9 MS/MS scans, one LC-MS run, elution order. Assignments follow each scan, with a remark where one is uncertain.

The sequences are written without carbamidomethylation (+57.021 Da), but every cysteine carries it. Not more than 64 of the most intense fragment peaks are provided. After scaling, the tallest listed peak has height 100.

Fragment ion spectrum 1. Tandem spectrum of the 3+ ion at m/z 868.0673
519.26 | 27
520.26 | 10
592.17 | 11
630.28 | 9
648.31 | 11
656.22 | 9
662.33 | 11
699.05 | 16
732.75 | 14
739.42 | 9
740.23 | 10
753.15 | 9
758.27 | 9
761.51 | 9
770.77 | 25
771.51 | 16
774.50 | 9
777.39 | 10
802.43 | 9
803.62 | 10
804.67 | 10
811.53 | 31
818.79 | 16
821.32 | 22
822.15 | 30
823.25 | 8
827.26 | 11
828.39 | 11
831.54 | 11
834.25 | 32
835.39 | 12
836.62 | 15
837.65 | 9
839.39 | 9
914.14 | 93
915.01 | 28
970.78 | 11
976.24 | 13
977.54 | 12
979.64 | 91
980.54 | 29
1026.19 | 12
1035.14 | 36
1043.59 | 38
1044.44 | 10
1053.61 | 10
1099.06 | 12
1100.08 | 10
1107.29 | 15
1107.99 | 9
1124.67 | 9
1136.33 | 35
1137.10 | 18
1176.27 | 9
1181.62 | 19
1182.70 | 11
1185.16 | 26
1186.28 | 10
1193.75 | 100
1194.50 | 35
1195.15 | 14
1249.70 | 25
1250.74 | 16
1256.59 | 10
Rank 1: TN(deam)N(deam)GQQMGQTGSSQGFESLEPFKK, probability 35%; TNN(deam)GQ(deam)QMGQTGSSQGFESLEPFKK, probability 25%; TNNGQQMGQ(deam)TGSSQGFESLEPFKK selected as M+1, probability 10%; TNN(deam)GQQ(deam)MGQTGSSQGFESLEPFKK, probability 10%
Measured neutral mass: 2601.180 Da
Matched peaks, assuming the first: 1193.75 y22^2+ | 914.14 y17^2+ | 979.64 y18^2+ | 1043.59 y19^2+ | 1136.33 y21^2+ | 519.26 y4 | 821.32 y15^2+ | 1181.62 y10 | 699.05 y12^2+ | 977.54 y8 | 648.31 y5 | 1182.70 y10 isotope | 520.26 y4 isotope | 1124.67 y9 | 761.51 y6

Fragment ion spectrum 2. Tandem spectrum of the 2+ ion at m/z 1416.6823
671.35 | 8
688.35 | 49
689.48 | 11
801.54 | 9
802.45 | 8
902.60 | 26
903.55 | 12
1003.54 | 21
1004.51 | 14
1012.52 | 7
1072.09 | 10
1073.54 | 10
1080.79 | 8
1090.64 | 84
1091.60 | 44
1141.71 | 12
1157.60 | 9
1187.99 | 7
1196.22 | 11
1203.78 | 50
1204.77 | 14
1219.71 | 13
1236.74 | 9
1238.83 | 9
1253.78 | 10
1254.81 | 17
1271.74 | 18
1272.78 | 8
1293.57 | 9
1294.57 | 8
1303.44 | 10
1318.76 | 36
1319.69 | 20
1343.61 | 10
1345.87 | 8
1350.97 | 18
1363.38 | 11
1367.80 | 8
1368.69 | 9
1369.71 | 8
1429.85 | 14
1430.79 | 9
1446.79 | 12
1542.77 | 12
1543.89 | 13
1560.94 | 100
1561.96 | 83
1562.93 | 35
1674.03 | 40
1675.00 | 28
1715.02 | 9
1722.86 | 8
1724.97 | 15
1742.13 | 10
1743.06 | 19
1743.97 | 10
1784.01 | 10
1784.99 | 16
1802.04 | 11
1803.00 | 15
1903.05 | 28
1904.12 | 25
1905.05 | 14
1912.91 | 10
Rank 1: NLENSLQ(deam)ETQINQDISTTISNNPEK selected as M+1, probability 55%; NLENSLQETQ(deam)INQDISTTISNNPEK selected as M+1, probability 20%
Measured neutral mass: 2831.350 Da (M+1 peak)
Matched peaks, assuming the first: 1560.94 y14 | 1090.64 y10 | 1561.96 y14 isotope | 1203.78 y11 | 688.35 y6 | 1091.60 y10 isotope | 1674.03 y15 | 1318.76 y12 | 1903.05 y17 | 1675.00 y15 isotope | 902.60 y8 | 1904.12 y17 isotope | 1003.54 y9 | 1319.69 y12 isotope | 1271.74 b11 | 1254.81 b11-NH3 | 1784.99 y16-NH3 | 1803.00 y16 isotope | 1724.97 b15-NH3 | 1004.51 y9 isotope | 1204.77 y11 isotope | 1446.79 y13 | 903.55 y8 isotope | 1141.71 b10-NH3 | 689.48 y6 isotope | 1802.04 y16 | 1912.91 b17-NH3 | 1253.78 b11-H2O | 1073.54 y10-NH3 | 1784.01 y16-H2O | 801.54 y7 | 1368.69 b12-NH3 | 671.35 b6 or y6-NH3 | 1367.80 b12-H2O | 1272.78 b11 isotope | 1369.71 b12-NH3 isotope | 1012.52 b9-H2O

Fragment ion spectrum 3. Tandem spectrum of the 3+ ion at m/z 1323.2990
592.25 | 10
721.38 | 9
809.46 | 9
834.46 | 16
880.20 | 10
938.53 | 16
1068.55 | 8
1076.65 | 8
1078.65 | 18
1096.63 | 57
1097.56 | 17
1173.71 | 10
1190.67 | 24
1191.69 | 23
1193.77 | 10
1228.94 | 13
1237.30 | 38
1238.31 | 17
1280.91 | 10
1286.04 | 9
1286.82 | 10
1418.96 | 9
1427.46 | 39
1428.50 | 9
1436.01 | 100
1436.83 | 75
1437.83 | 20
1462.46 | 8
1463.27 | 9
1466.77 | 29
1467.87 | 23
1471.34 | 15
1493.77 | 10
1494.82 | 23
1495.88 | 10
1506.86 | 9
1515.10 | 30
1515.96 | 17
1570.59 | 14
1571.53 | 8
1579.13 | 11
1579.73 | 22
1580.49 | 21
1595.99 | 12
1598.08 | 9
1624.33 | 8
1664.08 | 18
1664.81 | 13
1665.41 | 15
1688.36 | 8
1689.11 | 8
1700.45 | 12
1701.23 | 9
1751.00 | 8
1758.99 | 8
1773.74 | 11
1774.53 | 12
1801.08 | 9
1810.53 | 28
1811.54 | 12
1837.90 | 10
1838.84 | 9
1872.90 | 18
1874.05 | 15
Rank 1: KYEFAGLESAPGQDSGLTELN(deam)YEYLNNKLEEDSNK selected as M+1, probability 55%; KYEFAGLESAPGQ(deam)DSGLTELNYEYLNNKLEEDSNK selected as M+1, probability 15%; KYEFAGLESAPGQDSGLTELNYEYLNNKLEEDSNK selected as M+2, probability 10%
Either deamidation, or the instrument picked a heavier isotope.
Protein match: DUF1410 domain-containing protein (mhp447, Q600K8)
Measured neutral mass: 3966.875 Da (M+1 peak)
Matched peaks, assuming the first: 1436.01 y25^2+ | 1096.63 b10 | 1427.46 y25-H2O^2+ | 1237.30 y21^2+ | 1466.77 y12 | 1810.53 b32^2+ | 1190.67 y10 | 1467.87 y12 isotope | 1579.73 y28^2+ | 1078.65 b10-H2O | 1097.56 b10 isotope | 938.53 b8 | 834.46 y7 | 1664.81 y30^2+ | 1700.45 y31^2+ | 1773.74 y32^2+ | 592.25 y5 | 880.20 y14^2+ | 1493.77 b14 | 1193.77 b11 | 721.38 y6 | 809.46 b7 | 1068.55 a10 | 1758.99 y14 | 1751.00 b17 | 1688.36 b30^2+ | 1076.65 y9

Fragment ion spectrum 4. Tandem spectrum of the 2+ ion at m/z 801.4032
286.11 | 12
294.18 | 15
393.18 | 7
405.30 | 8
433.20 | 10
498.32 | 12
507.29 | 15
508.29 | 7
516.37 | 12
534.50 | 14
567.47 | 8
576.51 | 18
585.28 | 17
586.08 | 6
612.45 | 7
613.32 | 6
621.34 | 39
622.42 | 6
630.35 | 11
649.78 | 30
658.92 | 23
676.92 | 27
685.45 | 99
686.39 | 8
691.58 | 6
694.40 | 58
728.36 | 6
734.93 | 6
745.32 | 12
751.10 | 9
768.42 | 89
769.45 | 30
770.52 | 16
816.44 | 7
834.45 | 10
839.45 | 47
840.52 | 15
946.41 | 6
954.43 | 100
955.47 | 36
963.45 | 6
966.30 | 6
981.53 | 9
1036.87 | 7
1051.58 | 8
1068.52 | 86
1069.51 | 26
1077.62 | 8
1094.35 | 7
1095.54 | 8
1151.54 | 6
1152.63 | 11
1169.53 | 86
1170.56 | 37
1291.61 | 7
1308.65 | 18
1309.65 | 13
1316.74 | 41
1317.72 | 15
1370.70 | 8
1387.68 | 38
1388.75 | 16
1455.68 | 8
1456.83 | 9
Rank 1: TIAFTNN(deam)AFNNVFK, probability 95%
Formula: C74H108N18O22
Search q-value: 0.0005
Protein match: Uncharacterized protein (mhp493, Q600G2)
Measured neutral mass: 1600.792 Da
Matched peaks: 954.43 y8 | 685.45 y12-H2O^2+ | 768.42 y6 | 1169.53 y10 | 1068.52 y9 | 694.40 y12^2+ | 839.45 y7 | 1316.74 y11 | 621.34 y5 | 1387.68 y12 | 1170.56 y10 isotope | 955.47 y8 isotope | 649.78 y11-H2O^2+ | 769.45 y6 isotope | 1069.51 y9 isotope | 658.92 y11^2+ | 576.51 y10-H2O^2+ | 1308.65 b12 | 585.28 y10^2+ | 1388.75 y12 isotope | 294.18 y2 | 840.52 y7 isotope | 507.29 y4 | 1317.72 y11 isotope | 1309.65 b12 isotope | 286.11 b3 | 516.37 b5-H2O | 745.32 b7-H2O | 1152.63 y10-NH3 | 630.35 b6-H2O | 834.45 b8 | 433.20 b4 | 751.10 y13^2+ | 981.53 b9 | 1095.54 b10 | 405.30 a4 | 1370.70 y12-NH3 | 1051.58 y9-NH3 | 1455.68 b13 | 393.18 y3 | 816.44 b8-H2O | 1291.61 b12-NH3 | 508.29 y4 isotope | 963.45 b9-H2O | 1151.54 y10-H2O | 622.42 y5 isotope

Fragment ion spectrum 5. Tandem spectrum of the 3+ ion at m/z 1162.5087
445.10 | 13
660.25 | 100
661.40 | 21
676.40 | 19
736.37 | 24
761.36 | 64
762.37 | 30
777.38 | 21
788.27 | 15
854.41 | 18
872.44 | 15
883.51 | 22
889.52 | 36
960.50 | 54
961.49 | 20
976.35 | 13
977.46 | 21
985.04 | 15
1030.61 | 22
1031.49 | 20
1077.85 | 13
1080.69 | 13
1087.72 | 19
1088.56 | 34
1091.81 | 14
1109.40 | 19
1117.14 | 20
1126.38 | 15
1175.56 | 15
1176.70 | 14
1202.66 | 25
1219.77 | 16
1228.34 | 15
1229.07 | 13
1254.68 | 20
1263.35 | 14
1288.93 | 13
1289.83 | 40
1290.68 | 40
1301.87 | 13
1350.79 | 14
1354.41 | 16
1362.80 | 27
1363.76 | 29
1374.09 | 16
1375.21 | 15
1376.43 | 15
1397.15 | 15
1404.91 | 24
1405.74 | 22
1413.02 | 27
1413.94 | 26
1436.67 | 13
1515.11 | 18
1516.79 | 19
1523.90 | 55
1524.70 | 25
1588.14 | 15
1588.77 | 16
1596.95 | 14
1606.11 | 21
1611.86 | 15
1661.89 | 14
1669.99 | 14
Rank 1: FYKPTVFFGN(deam)WENENSSM(ox)N(deam)SQAQTPTWEK, probability 25%; FYKPTVFFGN(deam)WEN(deam)ENSSM(ox)NSQAQTPTWEK, probability 20%; FYKPTVFFGN(deam)WENEN(deam)SSM(ox)NSQAQTPTWEK, probability 20%; FYKPTVFFGNWENEN(deam)SSM(ox)N(deam)SQAQTPTWEK, probability 10%
Positional isomers that this scan does not fully resolve.
Measured neutral mass: 3484.504 Da
Matched peaks, assuming the first: 660.25 y5 | 761.36 y6 | 1523.90 y26^2+ | 960.50 y8 | 1290.68 y11 | 889.52 y7 | 1088.56 y9 | 762.37 y6 isotope | 1202.66 b10 | 1524.70 y13 | 736.37 b6 | 883.51 b7 | 1030.61 b8 | 661.40 y5 isotope | 1254.68 b21-H2O^2+ | 961.49 y8 isotope | 1087.72 b9 | 854.41 y15-H2O^2+ | 1588.14 y27^2+ | 985.04 y17^2+ | 1175.56 y10 | 1611.86 y14 | 1596.95 b27-H2O^2+ | 1669.99 y28^2+

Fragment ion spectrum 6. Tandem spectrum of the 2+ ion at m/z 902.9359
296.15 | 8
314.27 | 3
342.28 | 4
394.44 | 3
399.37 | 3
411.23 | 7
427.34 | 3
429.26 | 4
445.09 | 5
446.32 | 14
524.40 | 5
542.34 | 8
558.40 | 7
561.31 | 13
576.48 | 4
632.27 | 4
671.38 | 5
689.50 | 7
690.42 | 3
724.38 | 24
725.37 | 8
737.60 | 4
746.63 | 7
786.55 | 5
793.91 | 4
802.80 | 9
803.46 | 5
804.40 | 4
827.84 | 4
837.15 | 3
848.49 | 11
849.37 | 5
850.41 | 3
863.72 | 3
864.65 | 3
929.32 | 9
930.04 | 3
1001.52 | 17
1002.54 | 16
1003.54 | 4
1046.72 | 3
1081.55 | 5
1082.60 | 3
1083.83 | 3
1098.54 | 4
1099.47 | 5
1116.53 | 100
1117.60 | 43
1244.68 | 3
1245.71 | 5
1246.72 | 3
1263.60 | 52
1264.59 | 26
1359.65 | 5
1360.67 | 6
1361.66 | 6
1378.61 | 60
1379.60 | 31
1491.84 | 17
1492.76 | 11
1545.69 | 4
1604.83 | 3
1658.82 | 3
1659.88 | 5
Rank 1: LSLLDFN(deam)NYYDGEIK, probability 60%; LSLLDFNN(deam)YYDGEIK, probability 35%
Positional isomers that this scan does not fully resolve.
Protein match: Uncharacterized protein (mhp493, Q600G2)
Measured neutral mass: 1803.857 Da
Matched peaks, assuming the first: 1116.53 y9 | 1378.61 y11 | 1263.60 y10 | 1117.60 y9 isotope | 1379.60 y11 isotope | 1264.59 y10 isotope | 724.38 y6 | 1491.84 y12 | 1001.52 y8 | 446.32 y4 | 561.31 y5 | 1492.76 y12 isotope | 802.80 y13^2+ | 542.34 b5 | 725.37 y6 isotope | 296.15 b3-H2O | 689.50 b6 | 746.63 y12^2+ | 1360.67 y11-H2O | 786.55 b7-H2O | 524.40 b5-H2O | 1359.65 b11 | 671.38 b6-H2O | 1081.55 b9 | 1245.71 y10-H2O | 1099.47 y9-NH3 | 1545.69 b13 | 632.27 y10^2+ | 429.26 y4-NH3 | 1098.54 y9-H2O | 1246.72 y10-H2O isotope | 1604.83 y13 | 1658.82 b14 | 1244.68 b10 | 399.37 a4 | 314.27 b3 | 1082.60 b9 isotope | 427.34 b4 | 690.42 b6 isotope

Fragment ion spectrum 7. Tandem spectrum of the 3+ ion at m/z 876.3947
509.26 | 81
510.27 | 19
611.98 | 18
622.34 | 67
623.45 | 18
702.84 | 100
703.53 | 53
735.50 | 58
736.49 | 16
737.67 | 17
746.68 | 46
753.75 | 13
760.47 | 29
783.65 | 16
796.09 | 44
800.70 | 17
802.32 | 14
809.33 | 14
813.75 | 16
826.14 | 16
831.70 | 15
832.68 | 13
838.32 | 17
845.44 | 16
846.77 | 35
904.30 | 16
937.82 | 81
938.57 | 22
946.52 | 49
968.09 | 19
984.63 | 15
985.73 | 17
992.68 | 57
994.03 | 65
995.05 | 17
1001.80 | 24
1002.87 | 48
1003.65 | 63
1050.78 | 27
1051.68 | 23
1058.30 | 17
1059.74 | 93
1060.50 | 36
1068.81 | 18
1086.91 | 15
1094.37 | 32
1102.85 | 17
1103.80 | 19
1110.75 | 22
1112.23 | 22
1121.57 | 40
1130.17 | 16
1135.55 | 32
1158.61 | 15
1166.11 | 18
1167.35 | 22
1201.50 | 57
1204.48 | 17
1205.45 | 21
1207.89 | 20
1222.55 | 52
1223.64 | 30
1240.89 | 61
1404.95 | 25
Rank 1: N(deam)SSNSGGSQNSNSPWEQEIISQFK selected as M+1, probability 85%; NSSNSGGSQ(deam)NSNSPWEQEIISQFK selected as M+1, probability 5%
Formula: C109H164N32O44
Protein match: Uncharacterized protein (mhp493, Q600G2)
Measured neutral mass: 2626.162 Da (M+1 peak)
Matched peaks, assuming the first: 1059.74 b20^2+ | 509.26 y4 | 622.34 y5 | 994.03 b19-H2O^2+ | 1240.89 b23^2+ | 735.50 y6 | 992.68 y8 | 1222.55 b13 | 946.52 b18^2+ | 1002.87 b19^2+ | 746.68 y12^2+ | 1121.57 y9 | 846.77 y14^2+ | 1135.55 b12 | 1223.64 b13 isotope | 1404.95 y11 | 1112.23 y20^2+ | 1167.35 b22^2+ | 510.27 y4 isotope | 968.09 y16^2+ | 623.45 y5 isotope | 1068.81 y19^2+ | 611.98 b13^2+ | 736.49 y6 isotope | 904.30 y15^2+ | 802.32 b9-H2O | 753.75 b15^2+

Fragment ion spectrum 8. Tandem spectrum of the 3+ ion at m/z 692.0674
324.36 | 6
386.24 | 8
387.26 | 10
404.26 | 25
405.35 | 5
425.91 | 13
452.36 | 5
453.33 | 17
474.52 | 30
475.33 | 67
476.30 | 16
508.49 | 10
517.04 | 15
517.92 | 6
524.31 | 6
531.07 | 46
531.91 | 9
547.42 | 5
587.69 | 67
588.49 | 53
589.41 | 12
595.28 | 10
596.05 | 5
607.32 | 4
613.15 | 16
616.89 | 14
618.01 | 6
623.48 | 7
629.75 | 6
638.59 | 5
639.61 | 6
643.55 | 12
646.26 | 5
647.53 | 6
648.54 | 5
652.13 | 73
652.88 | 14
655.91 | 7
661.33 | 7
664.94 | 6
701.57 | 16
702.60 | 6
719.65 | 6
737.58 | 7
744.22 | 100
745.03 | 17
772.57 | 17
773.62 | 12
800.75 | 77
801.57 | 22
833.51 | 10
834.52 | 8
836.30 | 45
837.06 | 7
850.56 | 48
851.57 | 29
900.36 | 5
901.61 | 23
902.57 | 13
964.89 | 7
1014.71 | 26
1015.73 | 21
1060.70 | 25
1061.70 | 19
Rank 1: PIIQGNLNPIIEALLAQEK, probability 99%
Formula: C94H160N24O28
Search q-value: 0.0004
Protein match: Peptide chain release factor 1 (prfA, Q601F9)
Measured neutral mass: 2073.180 Da
Matched peaks: 744.22 b14^2+ | 800.75 b15^2+ | 652.13 b12^2+ | 587.69 b11^2+ | 475.33 y4 | 850.56 b8 | 531.07 b10^2+ | 836.30 b16^2+ | 474.52 b9^2+ | 851.57 b8 isotope | 1014.71 y9 | 1060.70 b10 | 404.26 y3 | 901.61 y8 | 1061.70 b10 isotope | 772.57 y7 | 476.30 y4 isotope | 613.15 y11^2+ | 701.57 y6 | 902.57 y8 isotope | 387.26 y3-NH3 | 833.51 b8-NH3 | 964.89 b18^2+ | 623.48 b6 | 702.60 y6 isotope | 324.36 b3 | 405.35 y3 isotope | 900.36 b17^2+ | 452.36 b4

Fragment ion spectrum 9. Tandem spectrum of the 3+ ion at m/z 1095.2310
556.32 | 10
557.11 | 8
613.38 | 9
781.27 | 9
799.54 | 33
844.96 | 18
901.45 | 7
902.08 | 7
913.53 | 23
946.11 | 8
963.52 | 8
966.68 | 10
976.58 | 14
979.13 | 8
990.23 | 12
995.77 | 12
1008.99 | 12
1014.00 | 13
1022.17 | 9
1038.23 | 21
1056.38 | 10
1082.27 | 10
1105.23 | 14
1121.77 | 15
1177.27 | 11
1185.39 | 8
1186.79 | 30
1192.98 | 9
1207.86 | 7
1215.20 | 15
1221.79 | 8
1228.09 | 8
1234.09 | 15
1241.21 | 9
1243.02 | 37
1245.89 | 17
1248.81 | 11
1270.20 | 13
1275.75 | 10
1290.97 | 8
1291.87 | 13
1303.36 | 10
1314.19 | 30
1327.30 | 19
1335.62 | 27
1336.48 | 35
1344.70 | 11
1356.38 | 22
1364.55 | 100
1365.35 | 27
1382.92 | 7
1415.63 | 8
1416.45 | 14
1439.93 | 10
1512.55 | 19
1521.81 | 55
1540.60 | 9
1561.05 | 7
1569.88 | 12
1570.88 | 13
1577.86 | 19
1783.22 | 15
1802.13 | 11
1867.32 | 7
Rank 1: IQPTN(deam)FTQDYAHISAILQN(deam)TIIWGPPGTGK, probability 50%; IQPTN(deam)FTQDYAHISAILQ(deam)NTIIWGPPGTGK, probability 25%; IQPTNFTQ(deam)DYAHISAILQN(deam)TIIWGPPGTGK, probability 5%
Positional isomers that this scan does not fully resolve.
Measured neutral mass: 3282.671 Da
Matched peaks, assuming the first: 1364.55 b24^2+ | 1521.81 y28^2+ | 1243.02 b22^2+ | 1336.48 b23^2+ | 799.54 y8 | 1186.79 b21^2+ | 913.53 b8-H2O | 1038.23 y20^2+ | 1327.30 b23-H2O^2+ | 844.96 b15^2+ | 1234.09 b22-H2O^2+ | 1291.87 y24^2+ | 1177.27 y22^2+ | 556.32 y6 | 1022.17 b18^2+ | 1241.21 y23^2+ | 1540.60 b28^2+ | 613.38 y7 | 901.45 b16^2+

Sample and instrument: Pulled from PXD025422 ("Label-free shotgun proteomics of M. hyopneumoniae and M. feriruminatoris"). Species in the dataset: Mesomycoplasma hyopneumoniae 232 and Mycoplasma feriruminatoris. Experimental condition: strain: 232; material: cells; medium: Hayflick medium without glucose with 0.5% sodium pyruvate; time: 48 h growth. The peptides come from proteins digested with trypsin. For these measurements the instrument was LTQ Orbitrap Velos and fragmentation was done by CID. Expect fragment mass errors of up to 0.5 m/z.